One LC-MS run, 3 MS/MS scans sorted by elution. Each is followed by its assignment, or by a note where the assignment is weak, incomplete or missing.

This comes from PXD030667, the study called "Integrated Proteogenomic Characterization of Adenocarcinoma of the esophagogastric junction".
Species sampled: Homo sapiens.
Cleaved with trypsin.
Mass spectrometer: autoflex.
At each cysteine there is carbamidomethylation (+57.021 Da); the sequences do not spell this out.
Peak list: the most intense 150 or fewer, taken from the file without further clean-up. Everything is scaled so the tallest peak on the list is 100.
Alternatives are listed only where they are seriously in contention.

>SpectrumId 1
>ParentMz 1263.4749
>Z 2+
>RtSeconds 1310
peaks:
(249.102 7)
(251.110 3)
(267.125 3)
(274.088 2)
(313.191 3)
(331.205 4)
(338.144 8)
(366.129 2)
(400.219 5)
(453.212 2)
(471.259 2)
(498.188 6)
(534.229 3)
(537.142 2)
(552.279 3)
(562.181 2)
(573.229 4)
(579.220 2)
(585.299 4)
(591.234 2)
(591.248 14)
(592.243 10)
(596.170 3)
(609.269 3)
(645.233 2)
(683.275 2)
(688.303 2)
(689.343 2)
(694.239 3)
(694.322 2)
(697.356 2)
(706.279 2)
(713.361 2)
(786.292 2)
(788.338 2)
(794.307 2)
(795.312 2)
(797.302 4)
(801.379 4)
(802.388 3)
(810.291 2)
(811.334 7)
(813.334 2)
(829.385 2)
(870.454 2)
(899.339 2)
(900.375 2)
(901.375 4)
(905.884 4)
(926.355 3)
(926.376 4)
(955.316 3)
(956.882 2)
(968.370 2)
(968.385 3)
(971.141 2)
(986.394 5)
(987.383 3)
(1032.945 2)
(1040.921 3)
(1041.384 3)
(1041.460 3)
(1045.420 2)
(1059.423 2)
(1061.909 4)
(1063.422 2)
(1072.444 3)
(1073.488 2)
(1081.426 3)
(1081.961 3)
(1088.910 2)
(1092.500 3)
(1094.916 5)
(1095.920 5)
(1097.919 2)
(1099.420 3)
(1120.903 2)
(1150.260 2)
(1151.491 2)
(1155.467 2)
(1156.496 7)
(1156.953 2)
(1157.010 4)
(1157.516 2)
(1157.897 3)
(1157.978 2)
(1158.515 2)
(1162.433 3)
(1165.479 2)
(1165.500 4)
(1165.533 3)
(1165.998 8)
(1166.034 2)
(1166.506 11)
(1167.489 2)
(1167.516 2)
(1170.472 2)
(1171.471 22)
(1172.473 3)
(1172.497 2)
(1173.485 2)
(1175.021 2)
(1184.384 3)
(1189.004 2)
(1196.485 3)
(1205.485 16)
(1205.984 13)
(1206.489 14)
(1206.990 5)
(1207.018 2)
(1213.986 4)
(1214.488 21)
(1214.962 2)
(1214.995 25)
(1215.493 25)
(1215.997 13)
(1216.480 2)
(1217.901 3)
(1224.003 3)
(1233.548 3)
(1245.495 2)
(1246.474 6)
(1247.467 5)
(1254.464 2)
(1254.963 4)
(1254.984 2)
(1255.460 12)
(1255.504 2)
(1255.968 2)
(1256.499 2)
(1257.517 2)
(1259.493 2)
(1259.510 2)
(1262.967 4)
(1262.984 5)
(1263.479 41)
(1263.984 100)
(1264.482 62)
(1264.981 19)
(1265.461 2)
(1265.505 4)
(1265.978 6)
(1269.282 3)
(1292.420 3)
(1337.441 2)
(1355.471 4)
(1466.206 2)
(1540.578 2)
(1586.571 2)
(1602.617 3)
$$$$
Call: HEAPSS(ph)PISGQPCGDDQNASPS(ph)K
Estimated probability: 50%
Other candidates: HEAPSSPIS(ph)GQPCGDDQNASPS(ph)K, 15%; HEAPS(ph)SPISGQPCGDDQNASPS(ph)K, 15%; HEAPSS(ph)PISGQPCGDDQNAS(ph)PSK, 10%
Identified fragments for the leading candidate:
498.19	y4
683.28	y6
811.33	y7
926.36	y8
1041.38	y9
1355.47	y12
1540.58	y14
1094.92	y20^2+
338.14	b3
786.29	b7
986.39	b9
1171.47	b11
313.19	y3-H3PO4
400.22	y4-H3PO4
471.26	y5-H3PO4
585.30	y6-H3PO4
713.36	y7-H3PO4
794.31	y7-NH3
1257.52	y12-H3PO4
1081.43	y21-H3PO4^2+
249.10	b2-H2O
591.25	b6-H3PO4
688.30	b7-H3PO4
801.38	b8-H3PO4
968.39	b9-H2O
1073.49	b11-H3PO4
706.28	b13-NH3^2+
1097.92	b21-H2O^2+
1214.49	parent-H3PO4^2+
1254.46	parent-H2O^2+
1254.96	parent-NH3^2+
1263.48	parent^2+
795.31	y7-NH3 M+1
802.39	b8-H3PO4 M+1
1172.47	b11 M+1
1173.49	b11 M+2
1215.00	parent-H3PO4^2+ M+1
1215.49	parent-H3PO4^2+ M+2
1216.00	parent-H3PO4^2+ M+3
1263.98	parent^2+ M+1
1264.48	parent^2+ M+2
1264.98	parent^2+ M+3

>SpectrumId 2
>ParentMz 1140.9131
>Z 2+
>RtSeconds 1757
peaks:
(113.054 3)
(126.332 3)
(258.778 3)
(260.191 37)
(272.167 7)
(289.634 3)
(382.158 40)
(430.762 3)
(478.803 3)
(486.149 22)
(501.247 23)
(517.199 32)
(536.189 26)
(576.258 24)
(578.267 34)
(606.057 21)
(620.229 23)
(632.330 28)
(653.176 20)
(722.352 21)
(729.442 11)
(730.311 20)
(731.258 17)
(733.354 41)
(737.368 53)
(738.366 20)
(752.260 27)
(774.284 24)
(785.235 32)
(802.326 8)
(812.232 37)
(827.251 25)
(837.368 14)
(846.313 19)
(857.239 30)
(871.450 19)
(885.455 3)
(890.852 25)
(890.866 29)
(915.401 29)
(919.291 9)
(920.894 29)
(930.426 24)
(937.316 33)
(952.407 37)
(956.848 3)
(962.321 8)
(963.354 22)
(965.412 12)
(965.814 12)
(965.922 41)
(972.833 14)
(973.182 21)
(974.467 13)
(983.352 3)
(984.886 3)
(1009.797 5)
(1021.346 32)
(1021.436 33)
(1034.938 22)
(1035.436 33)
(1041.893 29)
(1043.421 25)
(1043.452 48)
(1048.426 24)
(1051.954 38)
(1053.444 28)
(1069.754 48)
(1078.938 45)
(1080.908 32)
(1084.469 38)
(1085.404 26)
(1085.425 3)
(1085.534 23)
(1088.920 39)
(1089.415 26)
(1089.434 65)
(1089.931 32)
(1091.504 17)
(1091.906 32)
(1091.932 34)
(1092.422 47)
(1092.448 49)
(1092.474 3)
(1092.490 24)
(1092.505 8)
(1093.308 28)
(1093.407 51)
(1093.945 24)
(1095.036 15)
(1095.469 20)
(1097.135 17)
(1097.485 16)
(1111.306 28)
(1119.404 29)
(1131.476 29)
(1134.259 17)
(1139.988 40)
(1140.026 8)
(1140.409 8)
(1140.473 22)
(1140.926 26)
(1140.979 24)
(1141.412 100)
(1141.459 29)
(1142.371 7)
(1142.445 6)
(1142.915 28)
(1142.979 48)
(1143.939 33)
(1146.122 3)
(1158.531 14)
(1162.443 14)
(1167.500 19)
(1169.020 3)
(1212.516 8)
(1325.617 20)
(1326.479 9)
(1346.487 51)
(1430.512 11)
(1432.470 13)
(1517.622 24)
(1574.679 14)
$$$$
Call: LS(ph)SSDRYSDAS(ph)DDSFSEPR
Estimated probability: 25%
Other candidates: LSSS(ph)DRYSDAS(ph)DDSFSEPR, 25%; LSSSDRYS(ph)DAS(ph)DDSFSEPR, 20%; LSS(ph)SDRYSDAS(ph)DDSFSEPR, 15%
Identified fragments for the leading candidate:
272.17	y2
722.35	y6
837.37	y7
952.41	y8
1119.40	y9
1162.44	b10
1021.44	y9-H3PO4
1092.45	y10-H3PO4
1346.49	b12-H3PO4
731.26	b13-H3PO4^2+
1091.93	parent-H3PO4^2+
1140.93	parent^2+

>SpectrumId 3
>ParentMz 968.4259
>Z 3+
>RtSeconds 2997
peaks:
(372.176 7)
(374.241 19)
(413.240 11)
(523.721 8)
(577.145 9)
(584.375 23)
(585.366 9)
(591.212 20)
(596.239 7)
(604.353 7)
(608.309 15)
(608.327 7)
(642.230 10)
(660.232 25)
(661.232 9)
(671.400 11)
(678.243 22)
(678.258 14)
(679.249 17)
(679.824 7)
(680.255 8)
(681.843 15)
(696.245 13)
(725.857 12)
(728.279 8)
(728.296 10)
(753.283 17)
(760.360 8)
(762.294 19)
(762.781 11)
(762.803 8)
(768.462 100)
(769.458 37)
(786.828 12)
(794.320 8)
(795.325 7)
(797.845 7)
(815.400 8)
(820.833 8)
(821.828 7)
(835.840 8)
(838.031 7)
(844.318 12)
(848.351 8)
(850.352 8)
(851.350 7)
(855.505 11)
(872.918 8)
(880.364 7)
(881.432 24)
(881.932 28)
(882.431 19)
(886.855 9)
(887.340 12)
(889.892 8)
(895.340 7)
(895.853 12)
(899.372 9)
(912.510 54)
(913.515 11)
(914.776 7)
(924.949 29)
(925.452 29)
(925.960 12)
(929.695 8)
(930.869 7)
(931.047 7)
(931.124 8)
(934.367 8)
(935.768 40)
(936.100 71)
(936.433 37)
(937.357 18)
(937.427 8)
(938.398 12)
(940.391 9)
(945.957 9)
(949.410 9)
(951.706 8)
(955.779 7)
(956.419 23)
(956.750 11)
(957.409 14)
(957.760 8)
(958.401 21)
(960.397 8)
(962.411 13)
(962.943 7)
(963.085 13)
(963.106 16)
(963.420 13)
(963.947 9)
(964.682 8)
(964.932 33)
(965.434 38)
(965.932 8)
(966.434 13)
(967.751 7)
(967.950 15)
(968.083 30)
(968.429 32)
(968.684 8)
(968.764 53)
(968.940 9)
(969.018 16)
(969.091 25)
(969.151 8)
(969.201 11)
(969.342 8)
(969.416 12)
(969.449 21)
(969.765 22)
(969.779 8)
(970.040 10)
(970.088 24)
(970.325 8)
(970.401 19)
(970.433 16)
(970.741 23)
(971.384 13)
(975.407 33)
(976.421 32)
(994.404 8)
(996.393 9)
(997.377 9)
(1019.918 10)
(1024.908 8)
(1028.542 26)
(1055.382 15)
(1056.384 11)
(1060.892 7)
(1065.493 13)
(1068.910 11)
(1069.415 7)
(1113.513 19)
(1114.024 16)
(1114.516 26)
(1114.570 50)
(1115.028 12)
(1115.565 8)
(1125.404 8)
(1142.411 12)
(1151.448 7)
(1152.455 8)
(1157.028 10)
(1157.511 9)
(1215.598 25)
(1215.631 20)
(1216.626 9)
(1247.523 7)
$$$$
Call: M(ox)QNNSSPSIS(ph)PNTSFTSDGSPSPLGGIK
Estimated probability: 45%
Other candidates: M(ox)QNNSSPS(ph)ISPNTSFTSDGSPSPLGGIK, 30%; M(ox)QNNSS(ph)PSISPNTSFTSDGSPSPLGGIK, 10%
Identified fragments for the leading candidate:
374.24	y4
584.38	y6
671.40	y7
768.46	y8
855.51	y9
912.51	y10
1114.57	y12
1215.63	y13
608.31	y13^2+
681.84	y14^2+
881.43	y18^2+
964.93	y19^2+
1113.51	y22^2+
1157.03	y23^2+
591.21	b5
678.26	b6
975.41	b9
1142.41	b10
872.92	y18-NH3^2+
956.42	y19-NH3^2+
660.23	b6-H2O
844.32	b8-H2O
957.41	b9-H2O
958.40	b9-NH3
1125.40	b10-NH3
935.77	parent-H3PO4^3+
962.41	parent-H2O^3+
968.43	parent^3+
661.23	b6-H2O M+1
769.46	y8 M+1
881.93	y18^2+ M+1
882.43	y18^2+ M+2
913.52	y10 M+1
936.10	parent-H3PO4^3+ M+1
936.43	parent-H3PO4^3+ M+2
965.43	y19^2+ M+1
965.93	y19^2+ M+2
966.43	y19^2+ M+3
968.76	parent^3+ M+1
969.09	parent^3+ M+2
1114.02	y22^2+ M+1
1114.52	y22^2+ M+2
1115.57	y12 M+1
1216.63	y13 M+1